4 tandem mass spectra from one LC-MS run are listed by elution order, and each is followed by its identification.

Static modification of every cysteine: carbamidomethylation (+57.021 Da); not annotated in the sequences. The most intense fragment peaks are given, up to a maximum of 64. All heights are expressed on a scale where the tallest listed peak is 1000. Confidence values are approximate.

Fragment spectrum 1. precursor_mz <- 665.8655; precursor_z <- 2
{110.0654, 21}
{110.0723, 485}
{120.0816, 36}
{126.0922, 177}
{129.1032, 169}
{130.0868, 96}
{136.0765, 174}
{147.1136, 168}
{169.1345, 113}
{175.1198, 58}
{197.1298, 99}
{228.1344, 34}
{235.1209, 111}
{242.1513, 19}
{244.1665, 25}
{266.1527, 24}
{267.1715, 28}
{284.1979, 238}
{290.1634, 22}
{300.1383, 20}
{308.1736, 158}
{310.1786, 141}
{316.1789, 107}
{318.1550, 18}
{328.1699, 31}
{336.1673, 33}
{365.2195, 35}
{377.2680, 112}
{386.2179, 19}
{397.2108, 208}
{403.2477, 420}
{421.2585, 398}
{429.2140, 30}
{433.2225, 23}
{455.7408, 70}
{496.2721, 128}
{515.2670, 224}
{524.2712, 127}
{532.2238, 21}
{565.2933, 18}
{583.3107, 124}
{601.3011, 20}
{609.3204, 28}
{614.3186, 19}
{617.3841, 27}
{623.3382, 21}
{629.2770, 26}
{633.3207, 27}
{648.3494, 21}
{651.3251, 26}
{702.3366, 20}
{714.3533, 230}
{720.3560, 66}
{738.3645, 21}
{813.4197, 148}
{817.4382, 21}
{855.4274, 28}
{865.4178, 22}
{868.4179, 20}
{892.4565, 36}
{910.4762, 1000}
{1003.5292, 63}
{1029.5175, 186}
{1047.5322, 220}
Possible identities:
1. [Acetyl]-LKHPVMSVSYK: confident
Intensity explained: 77%; Protein: Proton-activated chloride channel (PACC1, Q9H813); Order not fixed by the main ion series: L1-K2, S7-V8
Fragment annotation:
imm H: 110.07
y1-H2O: 129.10
y1-NH3: 130.09
imm Y: 136.08
y1: 147.11
internal PV-CO: 169.13
internal PV: 197.13
internal HP: 235.12
b2-NH3: 267.17
b2: 284.20
y2: 310.18
internal PVM: 328.17
y3: 397.21
b3-H2O: 403.25
b3: 421.26
y8++: 455.74
y9-H2O++: 515.27
y9++: 524.27
y5: 583.31
internal PVMSVS: 601.30
b5: 617.38
y6: 714.35
y7: 813.42
b7-H2O: 817.44
y8-H2O: 892.46
y8: 910.48
y9-H2O: 1029.52
y9: 1047.53

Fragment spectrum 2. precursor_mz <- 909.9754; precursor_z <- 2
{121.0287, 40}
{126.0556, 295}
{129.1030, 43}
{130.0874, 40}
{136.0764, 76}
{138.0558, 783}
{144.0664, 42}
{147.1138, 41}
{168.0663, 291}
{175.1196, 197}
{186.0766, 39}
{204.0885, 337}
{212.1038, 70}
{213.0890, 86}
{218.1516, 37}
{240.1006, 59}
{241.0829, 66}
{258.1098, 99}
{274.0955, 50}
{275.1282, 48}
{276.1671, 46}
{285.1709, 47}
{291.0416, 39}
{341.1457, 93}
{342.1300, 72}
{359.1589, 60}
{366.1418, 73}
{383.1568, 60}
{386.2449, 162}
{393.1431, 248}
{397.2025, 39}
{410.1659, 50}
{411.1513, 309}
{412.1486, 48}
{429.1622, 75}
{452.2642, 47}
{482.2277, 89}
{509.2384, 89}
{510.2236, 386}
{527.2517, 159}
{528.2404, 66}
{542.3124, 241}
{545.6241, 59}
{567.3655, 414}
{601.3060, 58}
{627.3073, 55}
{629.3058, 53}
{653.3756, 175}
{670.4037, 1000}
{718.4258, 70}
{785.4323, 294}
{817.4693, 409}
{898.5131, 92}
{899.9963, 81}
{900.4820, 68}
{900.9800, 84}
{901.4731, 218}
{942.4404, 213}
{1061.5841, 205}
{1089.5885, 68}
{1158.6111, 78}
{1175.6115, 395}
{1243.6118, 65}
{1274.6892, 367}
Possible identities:
1. QETSVVNYIDQRPAAK: confident
Intensity explained: 37%; Protein: Proton-activated chloride channel (PACC1, Q9H813); Order not fixed by the main ion series: Q1-E2, S4-V5, V6-N7, Q11-R12, P13-A14
Fragment annotation:
y1-H2O: 129.10
y1-NH3: 130.09
imm Y: 136.08
y1: 147.11
y2: 218.15
b2-H2O: 240.10
b2-NH3: 241.08
b2: 258.11
internal QR: 285.17
b3-H2O: 341.15
b3-NH3: 342.13
b3: 359.16
y4: 386.24
b4-NH3: 429.16
b5-H2O: 527.25
b6-NH3: 627.31
y6-NH3: 653.38
y6: 670.40
y7: 785.43
y8: 898.51
parent-H2O++: 900.98
parent-NH3++: 901.47
y9: 1061.58
y11: 1274.69

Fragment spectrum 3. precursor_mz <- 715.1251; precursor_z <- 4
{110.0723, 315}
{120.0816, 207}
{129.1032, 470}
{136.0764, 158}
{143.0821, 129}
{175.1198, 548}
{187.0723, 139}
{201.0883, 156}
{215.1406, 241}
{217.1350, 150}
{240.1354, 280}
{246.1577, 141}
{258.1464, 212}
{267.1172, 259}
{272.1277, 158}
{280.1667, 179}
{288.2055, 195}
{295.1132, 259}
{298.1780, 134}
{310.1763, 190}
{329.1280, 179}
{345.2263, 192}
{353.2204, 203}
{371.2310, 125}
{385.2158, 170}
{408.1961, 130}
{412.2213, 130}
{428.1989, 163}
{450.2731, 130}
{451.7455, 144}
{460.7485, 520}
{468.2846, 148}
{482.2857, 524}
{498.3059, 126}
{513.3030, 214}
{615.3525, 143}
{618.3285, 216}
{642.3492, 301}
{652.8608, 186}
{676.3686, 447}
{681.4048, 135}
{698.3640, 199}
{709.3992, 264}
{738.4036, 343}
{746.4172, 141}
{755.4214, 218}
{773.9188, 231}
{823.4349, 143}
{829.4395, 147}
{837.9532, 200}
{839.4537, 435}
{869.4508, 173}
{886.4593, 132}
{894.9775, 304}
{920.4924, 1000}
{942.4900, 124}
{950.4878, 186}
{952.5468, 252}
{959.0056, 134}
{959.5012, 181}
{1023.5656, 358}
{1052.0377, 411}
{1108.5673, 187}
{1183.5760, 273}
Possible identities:
1. KEIAAELGEQNQELIRDPFGHHVAR: confident
Intensity explained: 62%; Protein: Nucleolar protein 9 (NOP9, Q86U38); Order not fixed by the main ion series: K1-E2, G8-E9, I15-D17
Fragment annotation:
imm H: 110.07
imm F: 120.08
internal AA: 143.08
y1: 175.12
internal GE: 187.07
internal AE: 201.09
b2-H2O: 240.14
y2: 246.16
b2: 258.15
internal AAE: 272.13
y5++: 310.18
y3: 345.23
b3-H2O: 353.22
b3: 371.23
y7++: 412.22
y8++: 460.75
y4: 482.29
internal LIRD: 498.31
b5: 513.30
b6: 642.35
y11++: 652.86
y6: 676.37
y12++: 709.40
b7-NH3: 738.40
y13++: 773.92
y7: 823.43
y14-NH3++: 829.44
y14++: 837.95
y15-NH3++: 886.46
y15++: 894.98
y8: 920.49
y16-NH3++: 950.49
y16++: 959.01
y16++ 13C: 959.50
y18++: 1052.04
y19++: 1108.57

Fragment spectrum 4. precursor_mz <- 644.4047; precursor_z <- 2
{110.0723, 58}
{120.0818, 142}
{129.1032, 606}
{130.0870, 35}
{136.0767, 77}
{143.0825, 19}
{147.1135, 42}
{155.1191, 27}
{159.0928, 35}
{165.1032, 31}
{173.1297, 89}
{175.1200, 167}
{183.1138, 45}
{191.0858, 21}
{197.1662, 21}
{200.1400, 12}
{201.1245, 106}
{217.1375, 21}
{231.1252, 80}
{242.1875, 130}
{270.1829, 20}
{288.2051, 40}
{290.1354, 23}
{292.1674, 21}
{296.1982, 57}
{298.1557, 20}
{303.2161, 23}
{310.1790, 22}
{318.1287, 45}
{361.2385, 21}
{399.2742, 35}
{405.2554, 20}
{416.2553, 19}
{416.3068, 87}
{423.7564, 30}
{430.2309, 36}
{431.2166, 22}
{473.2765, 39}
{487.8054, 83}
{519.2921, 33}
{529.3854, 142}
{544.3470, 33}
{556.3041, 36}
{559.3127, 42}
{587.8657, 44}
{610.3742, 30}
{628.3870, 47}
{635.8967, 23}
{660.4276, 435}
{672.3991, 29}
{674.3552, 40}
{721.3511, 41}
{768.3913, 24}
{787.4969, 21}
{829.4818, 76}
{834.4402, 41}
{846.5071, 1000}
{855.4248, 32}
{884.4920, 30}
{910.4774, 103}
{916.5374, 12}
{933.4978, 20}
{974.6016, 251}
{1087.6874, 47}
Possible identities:
1. LSIKWMIKIR: confident
Intensity explained: 61%; Protein: Proton-activated chloride channel (PACC1, Q9H813); Order not fixed by the main ion series: I7-K8
Fragment annotation:
imm W: 159.09
a2: 173.13
y1: 175.12
b2-H2O: 183.11
b2: 201.12
internal IK: 242.19
y2: 288.21
internal WM-CO: 290.14
b3-H2O: 296.20
internal WM: 318.13
y3-NH3: 399.27
y6++: 423.76
internal WMI: 431.22
y7++: 487.81
y4: 529.39
y8++: 544.35
internal IKWM: 559.31
y9++: 587.87
b5-H2O: 610.37
b5: 628.39
parent-NH3++: 635.90
y5: 660.43
y6-NH3: 829.48
y6: 846.51
y7: 974.60
y8: 1087.69

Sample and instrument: Organism: Homo sapiens. The enzyme used for digestion was trypsin. Fragmentation method: HCD.